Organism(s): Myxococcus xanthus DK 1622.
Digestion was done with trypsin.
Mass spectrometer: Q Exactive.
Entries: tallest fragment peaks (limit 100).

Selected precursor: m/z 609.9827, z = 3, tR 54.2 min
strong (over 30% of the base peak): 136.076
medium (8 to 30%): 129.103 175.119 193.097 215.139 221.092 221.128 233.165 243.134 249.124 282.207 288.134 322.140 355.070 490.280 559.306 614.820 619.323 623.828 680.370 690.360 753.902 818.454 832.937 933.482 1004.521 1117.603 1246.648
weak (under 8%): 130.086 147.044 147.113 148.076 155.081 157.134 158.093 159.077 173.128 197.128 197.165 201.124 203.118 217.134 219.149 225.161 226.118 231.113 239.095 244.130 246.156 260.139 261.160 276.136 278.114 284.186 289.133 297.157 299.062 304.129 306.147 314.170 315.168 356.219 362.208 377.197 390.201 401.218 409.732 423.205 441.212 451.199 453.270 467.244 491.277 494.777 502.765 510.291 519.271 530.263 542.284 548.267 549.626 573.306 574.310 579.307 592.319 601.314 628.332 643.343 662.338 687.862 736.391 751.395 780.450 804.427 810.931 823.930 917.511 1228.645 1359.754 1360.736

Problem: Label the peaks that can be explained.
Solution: 175.119 [y1 +R], 377.197 [y3 +AM], 490.280 [y4 +L], 619.323 [y5 +E], 690.360 [y6 +A], 818.454 [y7 +K], 409.732 [y7^2+], 933.482 [y8 +D], 467.244 [y8^2+], 1004.521 [y9 +A], 502.765 [y9^2+], 1117.603 [y10 +L], 559.306 [y10^2+], 1246.648 [y11 +E], 623.828 [y11^2+], 680.370 [y12^2+ +I], 753.902 [y13^2+ +F], 804.427 [y14^2+ +T], 832.937 [y15^2+ +G], 221.092 [b2 +YG], 322.140 [b3 +T], 158.093 [y1-NH3], 289.133 [y2-NH3], 601.314 [y5-H2O], 401.218 [y7-NH3^2+], 1228.645 [y11-H2O], 614.820 [y11-H2O^2+], 823.930 [y15-H2O^2+], 304.129 [b3-H2O], 451.199 [b4-H2O], 193.097 [a2], 159.077 [GT internal], 215.139 [IE-CO internal], 221.128 [TF-CO internal], 231.113 [TF-H2O internal], 233.165 [FI-CO internal], 243.134 [IE internal], 244.130 [DK internal], 249.124 [TF internal], 261.160 [FI internal], 288.134 [GTF-H2O internal], 306.147 [GTF internal], 314.170 [ELA internal], 315.168 [ADK internal], 356.219 [IEL internal], 362.208 [TFI internal], 390.201 [FIE internal], 136.076 [imm. Y]

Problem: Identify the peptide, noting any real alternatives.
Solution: YGTFIELADKAELAMR
How sure: 0.99
Next best: none